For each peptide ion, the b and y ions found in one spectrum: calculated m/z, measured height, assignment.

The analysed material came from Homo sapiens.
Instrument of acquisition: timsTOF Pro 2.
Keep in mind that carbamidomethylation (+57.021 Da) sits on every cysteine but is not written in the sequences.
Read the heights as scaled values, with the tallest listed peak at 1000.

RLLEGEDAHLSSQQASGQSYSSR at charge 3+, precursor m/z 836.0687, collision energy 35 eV
511.257 [685] [b9++]  567.799 [820] [b10++]  599.278 [469] [y5]  611.315 [549] [b11++]  718.860 [496] [b13++]  743.350 [396] [y14++]  782.889 [1000] [b14++]  784.358 [108] [y7]  811.880 [423] [y15++]  813.410 [757] [b7]
818.408 [577] [b15++]  847.398 [577] [y16++]  871.390 [883] [y8]  884.447 [423] [b8]  942.428 [207] [y9]  954.464 [892] [b18++]  1021.506 [640] [b9]  1070.486 [216] [y10]  1372.609 [369] [y13]

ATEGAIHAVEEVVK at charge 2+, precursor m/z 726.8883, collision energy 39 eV
246.181 [392] [y2]  345.250 [689] [y3]  359.156 [725] [b4]  430.193 [1000] [b5]  474.292 [689] [y4]  543.277 [126] [b6]  603.335 [419] [y5]  680.336 [504] [b7]  702.403 [266] [y6]  751.373 [469] [b8]
773.440 [549] [y7]  850.442 [351] [b9]  910.499 [504] [y8]  979.484 [135] [b10]  1023.583 [261] [y9]  1094.620 [171] [y10]  1108.527 [198] [b11]  1151.642 [162] [y11]  1207.595 [270] [b12]  1280.684 [248] [y12]
1306.664 [216] [b13]

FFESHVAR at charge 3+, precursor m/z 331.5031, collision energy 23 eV
241.645 [1000] [y4++]  246.156 [602] [y2]  345.224 [626] [y3]  423.217 [642] [y7++]  482.283 [772] [y4]  569.315 [537] [y5]  698.358 [992] [y6]

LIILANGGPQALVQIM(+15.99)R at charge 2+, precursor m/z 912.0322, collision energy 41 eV
322.154 [325] [y2]  340.259 [485] [b3]  435.238 [692] [y3]  453.344 [450] [b4]  524.381 [278] [b5]  563.297 [527] [y4]  638.424 [373] [b6]  662.365 [1000] [y5]  695.445 [509] [b7]  752.466 [574] [b8]
775.449 [290] [y6]  846.487 [562] [y7]  974.545 [408] [y8]  977.578 [130] [b10]  1048.615 [124] [b11]  1071.598 [320] [y9]  1128.619 [325] [y10]  1185.641 [550] [y11]  1260.767 [290] [b13]  1299.684 [260] [y12]
1370.721 [657] [y13]  1388.826 [177] [b14]  1483.805 [479] [y14]

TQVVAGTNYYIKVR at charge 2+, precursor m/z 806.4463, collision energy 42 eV
230.114 [1000] [b2]  274.187 [177] [y2]  329.182 [617] [b3]  402.282 [305] [y3]  428.250 [195] [b4]  499.287 [213] [b5]  515.366 [174] [y4]  556.309 [228] [b6]  657.357 [30] [b7]  678.430 [251] [y5]
841.493 [156] [y6]  934.463 [114] [b9]  955.536 [207] [y7]  1056.584 [144] [y8]  1097.526 [30] [b10]  1113.605 [177] [y9]  1184.642 [467] [y10]  1283.711 [114] [y11]  1382.779 [258] [y12]

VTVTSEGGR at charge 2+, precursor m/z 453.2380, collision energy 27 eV
289.162 [596] [y3]  418.204 [475] [y4]  505.237 [681] [y5]  606.284 [660] [y6]  705.353 [1000] [y7]  806.400 [624] [y8]

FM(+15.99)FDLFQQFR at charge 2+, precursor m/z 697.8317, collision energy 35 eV
295.111 [653] [b2]  322.187 [233] [y2]  442.180 [114] [b3]  450.246 [124] [y3]  557.206 [203] [b4]  578.305 [396] [y4]  670.291 [64] [b5]  725.373 [718] [y5]  838.457 [332] [y6]  945.417 [129] [b7]
953.484 [1000] [y7]  1073.476 [178] [b8]  1100.552 [431] [y8]  1247.588 [243] [y9]

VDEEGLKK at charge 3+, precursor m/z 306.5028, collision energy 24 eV
275.208 [900] [y2]  344.145 [1000] [b3]  388.292 [382] [y3]  445.313 [427] [y4]  574.356 [773] [y5]  703.398 [827] [y6]

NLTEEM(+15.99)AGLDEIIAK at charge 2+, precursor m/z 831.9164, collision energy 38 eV
218.150 [894] [y2]  331.234 [925] [y3]  444.318 [776] [y4]  458.225 [724] [b4]  573.361 [840] [y5]  587.267 [1000] [b5]  688.388 [691] [y6]  734.303 [681] [b6]  805.340 [585] [b7]  858.493 [904] [y8]
862.361 [266] [b8]  929.530 [606] [y9]  1076.566 [532] [y10]  1205.608 [542] [y11]  1219.515 [947] [b11]  1334.651 [606] [y12]  1435.698 [117] [y13]  1445.683 [521] [b13]  1516.720 [521] [b14]